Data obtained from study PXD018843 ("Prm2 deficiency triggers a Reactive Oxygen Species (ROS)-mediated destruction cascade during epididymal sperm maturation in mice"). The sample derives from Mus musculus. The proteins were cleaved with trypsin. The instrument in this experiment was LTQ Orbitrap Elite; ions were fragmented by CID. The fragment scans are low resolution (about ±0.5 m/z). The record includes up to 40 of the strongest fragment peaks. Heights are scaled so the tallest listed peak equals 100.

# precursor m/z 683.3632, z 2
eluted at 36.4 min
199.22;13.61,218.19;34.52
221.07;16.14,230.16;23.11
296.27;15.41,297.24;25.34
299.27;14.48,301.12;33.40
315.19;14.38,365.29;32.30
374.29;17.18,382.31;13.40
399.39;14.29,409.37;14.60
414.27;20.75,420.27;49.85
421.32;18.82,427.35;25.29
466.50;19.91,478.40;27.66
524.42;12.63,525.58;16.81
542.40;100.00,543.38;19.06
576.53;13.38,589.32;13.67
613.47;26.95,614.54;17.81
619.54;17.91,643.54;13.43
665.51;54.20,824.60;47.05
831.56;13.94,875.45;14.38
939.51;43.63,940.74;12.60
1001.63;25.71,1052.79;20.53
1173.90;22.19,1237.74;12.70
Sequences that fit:
1. KGGAIDFAQLM[+15.9949]AK	secure
Modified residues: oxidation on M11; Formula: C60H100N16O18S; Mass error: -0.3 ppm; Intensity explained: 50%; Bonds covered: 6 of 12; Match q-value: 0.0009; Protein match: Postacrosomal sheath WW domain-binding protein (Wbp2nl, Q9D529); Protein's organism: Mus musculus; Precursor neutral mass: 1364.712 Da; Order taken from the database: G2-I5, F7-Q9, A12-K13
Ions assigned: {"y2": 218.19, "y3": 365.29, "y4": 478.40, "y7": 824.60, "y8": 939.51, "y12": 1237.74, "y12²⁺": 619.54, "b5": 427.35, "b6": 542.40, "b10": 1001.63, "y5-NH3": 589.32, "b4-H2O": 296.27, "b4-NH3": 297.24, "b5-H2O": 409.37, "b6-H2O": 524.42, "a5": 399.39, "b6 iso1": 543.38}